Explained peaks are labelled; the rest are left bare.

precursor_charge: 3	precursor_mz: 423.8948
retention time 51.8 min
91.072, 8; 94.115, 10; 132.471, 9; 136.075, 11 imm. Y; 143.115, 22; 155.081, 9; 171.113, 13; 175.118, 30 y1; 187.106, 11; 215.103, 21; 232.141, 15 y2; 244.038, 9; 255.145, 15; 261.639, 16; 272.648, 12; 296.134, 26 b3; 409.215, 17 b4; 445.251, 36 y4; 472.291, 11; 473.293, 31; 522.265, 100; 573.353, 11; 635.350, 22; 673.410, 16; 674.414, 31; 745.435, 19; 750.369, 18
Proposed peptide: GTHIYPGVNVGR
Reliability: 90%
Calculated mass: 1268.6626 Da
Matched intensity: 25%
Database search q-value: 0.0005
Organism: Streptococcus pneumoniae
Precursor neutral mass: 1268.663 Da
Residues whose order the peaks leave open: G1-H3, Y5-V8, N9-V10

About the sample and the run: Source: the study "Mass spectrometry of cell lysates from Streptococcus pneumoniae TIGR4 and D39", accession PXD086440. Organisms in this study: Streptococcus pneumoniae TIGR4 and Streptococcus pneumoniae D39. Cleaved with trypsin. Data were collected on Q Exactive HF.